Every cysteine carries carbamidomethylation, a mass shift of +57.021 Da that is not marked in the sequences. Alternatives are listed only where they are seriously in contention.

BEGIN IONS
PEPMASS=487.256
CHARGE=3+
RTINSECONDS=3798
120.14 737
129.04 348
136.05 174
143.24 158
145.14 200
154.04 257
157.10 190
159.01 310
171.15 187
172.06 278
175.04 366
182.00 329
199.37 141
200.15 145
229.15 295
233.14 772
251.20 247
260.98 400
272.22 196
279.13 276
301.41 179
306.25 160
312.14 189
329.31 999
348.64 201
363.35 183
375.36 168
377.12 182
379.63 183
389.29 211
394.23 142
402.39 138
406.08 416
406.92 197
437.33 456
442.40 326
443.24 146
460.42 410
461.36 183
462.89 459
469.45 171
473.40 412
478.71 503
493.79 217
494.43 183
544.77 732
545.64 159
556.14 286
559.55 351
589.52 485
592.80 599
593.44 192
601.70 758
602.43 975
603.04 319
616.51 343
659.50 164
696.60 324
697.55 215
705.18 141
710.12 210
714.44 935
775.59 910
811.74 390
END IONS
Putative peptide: SGLDYLDHVAITR
Conf.: 99%
Modified residues: none | Formula: C64H102N18O21 | Calculated mass: 1458.7467 Da | Explained intensity: 18% | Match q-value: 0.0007 | Protein: tRNA (cytidine(34)-2'-O)-methyltransferase (trmL, A0AAX3WKF7) | Protein positions: 47-59 | Measured neutral mass: 1458.746 Da | Order not fixed by the main ion series: S1-G2, L3-D4, I11-R13
Fragment annotation: b2 (145.14), y6³⁺ (233.14), y3 (389.29), y4 (460.42), y8²⁺ (462.89), y9²⁺ (544.77), y5 (559.55), y6 (696.60), y7 (811.74)

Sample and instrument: The specimen is from Methylorubrum extorquens PA1. The protein sample was treated with trypsin for digestion. The spectra come from Orbitrap Fusion, and fragmentation was by HCD. Expect fragment mass errors of up to 0.5 m/z.